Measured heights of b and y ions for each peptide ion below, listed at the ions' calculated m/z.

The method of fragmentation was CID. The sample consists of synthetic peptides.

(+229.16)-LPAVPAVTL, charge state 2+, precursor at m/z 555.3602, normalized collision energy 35
610.41   999 <b4+>
500.31   789 <y5+>
877.57   666 <b7+>
233.15   281 <y2+>
778.50   158 <b6+>
511.34   123 <b3+>
332.22   53 <y3+>
343.25   35 <b1+>
767.47   35 <y8+>

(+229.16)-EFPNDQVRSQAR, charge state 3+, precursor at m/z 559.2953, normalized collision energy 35
422.74   999 <y7++>
832.40   669 <b5+>
506.28   529 <b2+>
751.38   490 <b11++>
659.34   390 <y11++>
715.86   250 <b10++>
716.42   220 <y6+>
461.25   190 <y4+>
585.80   190 <y10++>
359.21   170 <b1+>
717.38   170 <b4+>
608.32   90 <b8++>
651.84   90 <b9++>
175.12   80 <y1+>
960.46   70 <b6+>
617.35   60 <y5+>
844.47   50 <y7+>
246.16   40 <y2+>
374.21   40 <y3+>
358.71   30 <y6++>
603.33   30 <b3+>
309.18   20 <y5++>
1059.53   10 <b7+>

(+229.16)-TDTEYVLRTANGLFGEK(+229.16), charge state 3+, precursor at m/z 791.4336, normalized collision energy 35
964.03   999 <y15++>
848.98   450 <y13++>
446.24   380 <b2+>
999.01   360 <b16++>
709.41   340 <y4+>
562.34   270 <y3+>
676.34   260 <b4+>
376.28   250 <y1+>
938.47   230 <b6+>
839.40   210 <b5+>
1021.54   210 <y16++>
747.39   190 <b11++>
767.45   160 <y12++>
832.45   150 <b13++>
879.51   140 <y6+>
604.33   130 <b8++>
905.98   130 <b14++>
1064.59   130 <y8+>
993.56   120 <y7+>
1051.55   120 <b7+>
1165.64   120 <y9+>
775.90   110 <b12++>
717.92   100 <y11++>
913.50   100 <y14++>
822.49   80 <y5+>
934.49   70 <b15++>
661.37   60 <y10++>
331.22   50 <b1+>
505.32   50 <y2+>
547.29   40 <b3+>
690.37   40 <b10++>
654.85   30 <b9++>
440.26   20 <y6++>
1207.65   20 <b8+>
411.75   10 <y5++>
532.80   10 <y8++>
583.32   10 <y9++>
1321.74   10 <y10+>
1379.74   10 <b10+>
1663.89   10 <b13+>

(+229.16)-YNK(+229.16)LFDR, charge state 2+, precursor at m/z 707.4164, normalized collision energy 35
620.36   999 <b6++>
1239.71   839 <b6+>
562.85   60 <b5++>
550.30   40 <y4+>
489.31   30 <b4++>
977.62   30 <b4+>
1021.60   30 <y6+>
1124.69   30 <b5+>
393.23   20 <b1+>
437.21   20 <y3+>
507.28   20 <b2+>
864.53   20 <b3+>
907.56   20 <y5+>
511.30   10 <y6++>

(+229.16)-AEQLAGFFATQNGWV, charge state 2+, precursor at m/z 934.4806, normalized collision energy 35
742.43   999 <b5+>
946.52   789 <b7+>
1093.59   559 <b8+>
1164.63   549 <b9+>
799.45   500 <b6+>
1265.67   320 <b10+>
1393.73   280 <b11+>
704.34   200 <y6+>
1126.53   180 <y10+>
558.31   170 <b3+>
671.39   170 <b4+>
775.37   170 <y7+>
922.44   60 <y8+>
430.25   50 <b2+>
1507.77   50 <b12+>
603.29   40 <y5+>
361.19   30 <y3+>
1197.57   30 <y11+>
1564.80   30 <b13+>
301.21   20 <b1+>
304.17   20 <y2+>
1438.71   20 <y13+>
1567.75   20 <y14+>
475.23   10 <y4+>
1069.51   10 <y9+>
1310.65   10 <y12+>

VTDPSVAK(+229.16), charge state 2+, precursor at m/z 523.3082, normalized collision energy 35
365.74   999 <y5++>
447.31   999 <y2+>
599.30   569 <b6+>
423.25   370 <y6++>
730.47   360 <y5+>
376.28   340 <y1+>
500.24   230 <b5+>
316.15   180 <b3+>
670.34   160 <b7+>
845.49   140 <y6+>
546.38   110 <y3+>
473.77   90 <y7++>
633.41   80 <y4+>
201.12   40 <b2+>
413.20   40 <b4+>
317.21   30 <y4++>

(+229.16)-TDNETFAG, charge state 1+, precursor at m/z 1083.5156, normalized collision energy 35
1008.48   999 <b7+>
937.45   949 <b6+>
689.33   509 <b4+>
790.38   509 <b5+>
446.24   410 <b2+>
560.29   160 <b3+>
331.22   30 <b1+>

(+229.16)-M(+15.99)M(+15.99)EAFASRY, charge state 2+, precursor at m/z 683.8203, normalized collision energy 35
593.28   999 <b8++>
714.36   809 <y6+>
643.32   749 <y5+>
871.39   220 <b5+>
942.43   220 <b6+>
724.32   190 <b4+>
377.21   150 <b1+>
990.43   150 <y8+>
496.25   100 <y4+>
1029.46   100 <b7+>
338.18   90 <y2+>
843.40   90 <y7+>
425.21   80 <y3+>
524.24   50 <b2+>
495.72   40 <y8++>
322.16   30 <y5++>
422.20   10 <y7++>